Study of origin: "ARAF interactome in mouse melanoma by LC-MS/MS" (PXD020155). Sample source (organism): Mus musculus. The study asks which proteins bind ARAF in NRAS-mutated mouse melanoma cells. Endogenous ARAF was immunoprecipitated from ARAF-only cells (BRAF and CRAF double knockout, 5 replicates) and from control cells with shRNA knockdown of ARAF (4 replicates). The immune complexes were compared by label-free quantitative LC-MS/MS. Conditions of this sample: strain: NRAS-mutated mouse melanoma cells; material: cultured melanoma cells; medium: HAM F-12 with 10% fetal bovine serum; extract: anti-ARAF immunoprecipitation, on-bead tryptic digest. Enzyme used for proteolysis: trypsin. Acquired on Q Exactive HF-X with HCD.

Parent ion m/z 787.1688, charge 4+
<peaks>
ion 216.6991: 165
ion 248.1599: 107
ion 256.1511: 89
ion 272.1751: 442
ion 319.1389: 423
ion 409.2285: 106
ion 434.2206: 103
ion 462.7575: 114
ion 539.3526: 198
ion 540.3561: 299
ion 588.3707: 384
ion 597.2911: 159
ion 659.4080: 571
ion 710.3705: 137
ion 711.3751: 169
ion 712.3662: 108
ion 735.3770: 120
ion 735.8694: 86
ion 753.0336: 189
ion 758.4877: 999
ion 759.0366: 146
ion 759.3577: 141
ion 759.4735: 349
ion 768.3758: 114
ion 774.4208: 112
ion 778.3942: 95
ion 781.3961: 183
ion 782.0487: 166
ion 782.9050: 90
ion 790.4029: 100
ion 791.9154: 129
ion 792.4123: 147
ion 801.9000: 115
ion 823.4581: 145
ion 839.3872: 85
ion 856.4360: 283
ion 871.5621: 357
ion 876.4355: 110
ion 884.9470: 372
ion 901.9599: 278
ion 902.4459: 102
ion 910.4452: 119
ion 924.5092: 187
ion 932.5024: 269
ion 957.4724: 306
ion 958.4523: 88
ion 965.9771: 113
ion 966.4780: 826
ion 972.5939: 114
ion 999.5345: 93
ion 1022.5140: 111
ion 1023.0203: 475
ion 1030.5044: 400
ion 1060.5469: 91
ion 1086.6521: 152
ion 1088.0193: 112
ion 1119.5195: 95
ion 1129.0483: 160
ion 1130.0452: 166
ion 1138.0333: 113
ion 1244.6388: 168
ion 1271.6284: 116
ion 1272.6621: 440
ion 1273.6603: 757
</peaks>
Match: ESRWAKPKELEDLEGYQNTIVAGGLITK
Match probability: 90%
Mods: none
Formula: C140H225N37O45
Matched intensity: 34%
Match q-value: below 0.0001
Source protein: Pre-mRNA-processing factor 40 homolog A (Prpf40a, Q9R1C7)
Protein positions: 206-233
Protein's organism: Mus musculus
Ions assigned:
<peaks>
ion 216.6991: 165 none
ion 248.1599: 107 y(2)
ion 256.1511: 89 none
ion 272.1751: 442 none
ion 319.1389: 423 none
ion 409.2285: 106 b(10)+++
ion 434.2206: 103 none
ion 462.7575: 114 none
ion 539.3526: 198 none
ion 540.3561: 299 none
ion 588.3707: 384 y(6)
ion 597.2911: 159 none
ion 659.4080: 571 y(7)
ion 710.3705: 137 none
ion 711.3751: 169 none
ion 712.3662: 108 none
ion 735.3770: 120 b(12)++
ion 735.8694: 86 none
ion 753.0336: 189 none
ion 758.4877: 999 none
ion 759.0366: 146 b(19)+++
ion 759.3577: 141 none
ion 759.4735: 349 none
ion 768.3758: 114 none
ion 774.4208: 112 none
ion 778.3942: 95 none
ion 781.3961: 183 none
ion 782.0487: 166 none
ion 782.9050: 90 prec-NH3++++
ion 790.4029: 100 none
ion 791.9154: 129 b(13)++
ion 792.4123: 147 b(13)++ 13C
ion 801.9000: 115 none
ion 823.4581: 145 none
ion 839.3872: 85 none
ion 856.4360: 283 b(14)++
ion 871.5621: 357 y(9)
ion 876.4355: 110 b(15)-NH3++
ion 884.9470: 372 b(15)++
ion 901.9599: 278 none
ion 902.4459: 102 none
ion 910.4452: 119 none
ion 924.5092: 187 none
ion 932.5024: 269 none
ion 957.4724: 306 b(16)-H2O++
ion 958.4523: 88 none
ion 965.9771: 113 none
ion 966.4780: 826 b(16)++
ion 972.5939: 114 none
ion 999.5345: 93 none
ion 1022.5140: 111 none
ion 1023.0203: 475 none
ion 1030.5044: 400 b(17)++
ion 1060.5469: 91 none
ion 1086.6521: 152 y(11)
ion 1088.0193: 112 none
ion 1119.5195: 95 none
ion 1129.0483: 160 b(19)-H2O++
ion 1130.0452: 166 none
ion 1138.0333: 113 none
ion 1244.6388: 168 none
ion 1271.6284: 116 none
ion 1272.6621: 440 none
ion 1273.6603: 757 none
</peaks>